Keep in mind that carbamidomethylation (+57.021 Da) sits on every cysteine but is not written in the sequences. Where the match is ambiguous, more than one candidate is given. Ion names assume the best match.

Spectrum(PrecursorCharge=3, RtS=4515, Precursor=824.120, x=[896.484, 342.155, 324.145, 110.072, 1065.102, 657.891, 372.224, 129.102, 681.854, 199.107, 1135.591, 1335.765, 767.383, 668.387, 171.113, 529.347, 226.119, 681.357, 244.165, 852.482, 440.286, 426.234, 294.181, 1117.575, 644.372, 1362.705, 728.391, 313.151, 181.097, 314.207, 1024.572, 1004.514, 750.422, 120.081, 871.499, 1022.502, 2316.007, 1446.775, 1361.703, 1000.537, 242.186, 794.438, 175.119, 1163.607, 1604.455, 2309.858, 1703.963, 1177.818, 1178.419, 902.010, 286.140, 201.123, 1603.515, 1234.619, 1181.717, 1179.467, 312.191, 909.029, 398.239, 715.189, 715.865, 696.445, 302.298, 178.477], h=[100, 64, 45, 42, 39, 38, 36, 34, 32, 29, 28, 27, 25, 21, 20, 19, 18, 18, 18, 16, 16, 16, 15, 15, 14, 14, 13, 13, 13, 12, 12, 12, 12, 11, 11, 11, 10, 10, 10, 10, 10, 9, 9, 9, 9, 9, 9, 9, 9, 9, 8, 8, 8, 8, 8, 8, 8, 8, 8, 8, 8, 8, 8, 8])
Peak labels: 896.484 -> y(9), 342.155 -> b(3), 324.145 -> b(3)-H2O, 110.072 -> Imm-H, 1065.102 -> y(21)²⁺, 372.224 -> y(3), 129.102 -> y(1)-H2O, 199.107 -> internal PT, 1135.591 -> b(11), 1335.765 -> y(13), 767.383 -> b(7), 668.387 -> y(13)²⁺, 171.113 -> internal PT-CO, 226.119 -> internal PQ, 852.482 -> y(17)²⁺, 440.286 -> internal PTLK, 426.234 -> internal PTNL, 294.181 -> internal LPT-H2O, 1117.575 -> b(11)-H2O, 728.391 -> y(7), 313.151 -> internal PTN, 181.097 -> internal PT-H2O, 1024.572 -> y(10), 120.081 -> Imm-F, 1022.502 -> b(10), 1446.775 -> b(14), 242.186 -> internal LK, 1703.963 -> y(17), 201.123 -> internal SL, 312.191 -> internal LPT, 909.029 -> y(18)²⁺
Matches:
- GFHPTNLPASLPTLKPAGPTTPQK: 90%
PTMs: none | Calculated monoisotopic mass: 2469.3380 Da | Explained intensity: 65% | Bond coverage: 9 of 23 | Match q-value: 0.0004 | Protein match: Phosphatidate cytidylyltransferase (A0A0F7SGJ0) | Observed mass: 2469.338 Da | Order not fixed by the main ion series: G1-H3, P4-N6, P8-S10, P12-L14, P16-A17, G18-T21, P22-K24

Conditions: Species of origin: Phaffia rhodozyma. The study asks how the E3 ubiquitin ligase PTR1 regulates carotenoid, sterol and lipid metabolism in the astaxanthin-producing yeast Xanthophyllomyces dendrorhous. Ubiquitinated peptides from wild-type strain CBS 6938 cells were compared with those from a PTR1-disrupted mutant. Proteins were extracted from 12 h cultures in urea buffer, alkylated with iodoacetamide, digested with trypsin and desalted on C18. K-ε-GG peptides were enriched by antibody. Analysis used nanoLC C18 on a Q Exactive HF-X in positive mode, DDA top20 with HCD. Recorded for this sample: strain: CBS 6938; genotype: wild type; material: cells; time: 12 h culture; extract: K-ε-GG ubiquitin remnant peptide enrichment. The peptides come from proteins digested with trypsin. The mass spectrometer used was Q Exactive HF-X, with HCD as the fragmentation method.